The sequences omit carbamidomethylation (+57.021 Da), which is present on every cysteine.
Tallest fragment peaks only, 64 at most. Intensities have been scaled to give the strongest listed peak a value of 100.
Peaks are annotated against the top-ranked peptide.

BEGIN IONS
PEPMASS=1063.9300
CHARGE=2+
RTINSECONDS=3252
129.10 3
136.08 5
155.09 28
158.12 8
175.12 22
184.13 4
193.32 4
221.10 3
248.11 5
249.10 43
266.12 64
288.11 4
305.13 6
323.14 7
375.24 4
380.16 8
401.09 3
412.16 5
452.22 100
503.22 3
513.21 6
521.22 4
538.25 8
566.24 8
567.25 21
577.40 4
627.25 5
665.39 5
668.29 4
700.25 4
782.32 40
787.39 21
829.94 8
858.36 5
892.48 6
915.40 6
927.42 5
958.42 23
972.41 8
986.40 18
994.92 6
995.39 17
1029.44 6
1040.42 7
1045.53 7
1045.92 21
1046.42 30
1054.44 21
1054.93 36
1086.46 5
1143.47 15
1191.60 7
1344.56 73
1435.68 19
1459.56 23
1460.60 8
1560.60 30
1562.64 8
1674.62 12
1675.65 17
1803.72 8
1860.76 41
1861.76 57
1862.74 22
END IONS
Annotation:
imm. Y	136.08
y(1)	175.12
b(2)-H2O	248.11
b(2)-NH3	249.10
b(2)	266.12
b(3)-H2O	305.13
b(3)	323.14
b(4)	380.16
y(4)	452.22
a(5)	538.25
b(5)	566.24
y(5)	567.25
b(7)	782.32
y(7)	858.36
y(8)	915.40
y(9)	972.41
y(21)-NH3++	986.40
y(21)++	994.92
y(10)	1029.44
b(11)	1040.42
precursor-H2O++	1054.44
precursor-NH3++	1054.93
y(11)	1086.46
y(12)	1143.47
y(15)	1344.56
y(16)	1459.56
y(17)	1560.60
y(19)	1803.72
y(20)	1860.76
y(20) M+1	1861.76
Putative peptide: HQGGWTDGGSGGGGGYQDGGYR picked at isotope +1
Posterior probability: 0.90
Modified residues: none; Monoisotopic mass: 2124.8634 Da; Explained intensity: 68%; Source protein: Protein FAM98A (FAM98A, Q8NCA5); Species: Homo sapiens; Observed mass: 2125.845 Da (M+1 peak)

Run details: The sample under study is from Homo sapiens. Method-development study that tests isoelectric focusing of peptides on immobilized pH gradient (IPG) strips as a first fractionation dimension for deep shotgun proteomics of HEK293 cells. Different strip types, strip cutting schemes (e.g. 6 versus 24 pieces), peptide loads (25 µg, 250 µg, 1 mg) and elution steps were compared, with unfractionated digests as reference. Sample conditions: run type: fraction series; strain: HEK293; material: cells; dose: 250 µg peptide; fraction: 03. The digesting enzyme was trypsin. Which fragmentation method? HCD.